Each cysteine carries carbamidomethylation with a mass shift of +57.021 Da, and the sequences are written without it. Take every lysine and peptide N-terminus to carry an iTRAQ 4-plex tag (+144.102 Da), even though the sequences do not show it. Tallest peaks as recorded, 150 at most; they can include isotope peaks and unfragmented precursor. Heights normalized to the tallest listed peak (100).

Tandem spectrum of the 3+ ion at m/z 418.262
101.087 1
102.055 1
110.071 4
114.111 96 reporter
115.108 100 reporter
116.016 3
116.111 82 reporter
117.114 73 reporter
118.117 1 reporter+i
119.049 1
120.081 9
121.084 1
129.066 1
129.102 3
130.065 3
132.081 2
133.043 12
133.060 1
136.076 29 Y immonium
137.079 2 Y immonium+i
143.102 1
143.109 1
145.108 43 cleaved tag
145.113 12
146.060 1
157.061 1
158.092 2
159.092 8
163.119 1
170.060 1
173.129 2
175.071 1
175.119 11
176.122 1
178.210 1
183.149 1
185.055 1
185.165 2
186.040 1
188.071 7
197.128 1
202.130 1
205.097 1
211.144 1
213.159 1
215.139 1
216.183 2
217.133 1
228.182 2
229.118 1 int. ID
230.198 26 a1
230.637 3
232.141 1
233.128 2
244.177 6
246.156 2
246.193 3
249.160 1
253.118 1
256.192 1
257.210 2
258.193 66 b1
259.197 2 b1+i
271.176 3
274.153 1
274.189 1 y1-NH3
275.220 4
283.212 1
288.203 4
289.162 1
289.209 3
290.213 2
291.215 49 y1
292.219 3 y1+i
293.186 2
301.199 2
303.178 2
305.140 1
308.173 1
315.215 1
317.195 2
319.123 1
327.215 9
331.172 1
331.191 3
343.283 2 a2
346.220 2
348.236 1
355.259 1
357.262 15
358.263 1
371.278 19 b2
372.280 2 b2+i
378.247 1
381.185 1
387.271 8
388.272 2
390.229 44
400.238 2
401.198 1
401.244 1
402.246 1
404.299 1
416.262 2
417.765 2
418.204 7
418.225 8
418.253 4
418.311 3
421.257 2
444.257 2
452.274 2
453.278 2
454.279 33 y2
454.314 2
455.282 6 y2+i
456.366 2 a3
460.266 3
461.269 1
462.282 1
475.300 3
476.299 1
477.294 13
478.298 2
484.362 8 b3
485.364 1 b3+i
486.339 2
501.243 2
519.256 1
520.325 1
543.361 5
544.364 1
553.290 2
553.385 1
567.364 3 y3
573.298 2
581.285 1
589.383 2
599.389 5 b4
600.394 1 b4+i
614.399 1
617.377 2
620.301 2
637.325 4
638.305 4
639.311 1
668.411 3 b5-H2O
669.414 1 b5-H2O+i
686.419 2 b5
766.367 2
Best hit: ILIDSIYK, probability 0.99
Mods: only the fixed ones | Formula: C54[13C]6H101N11[15N]2O15 | Calculated monoisotopic mass: 1251.7682 Da | Backbone bonds with an ion: 7 of 7 | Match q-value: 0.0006 | From protein: 1-phosphatidylinositol 4,5-bisphosphate phosphodiesterase eta-1 (Plch1, Q4KWH5) | Location: 64-71 | Taxon: Mus musculus

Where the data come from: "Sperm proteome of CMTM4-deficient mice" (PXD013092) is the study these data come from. Species of origin: Mus musculus. Recorded for this sample: material: sperm; itraq mix: Cmtm4 knockout and wild type. For digestion, trypsin was used. Instrument for these spectra: Q Exactive.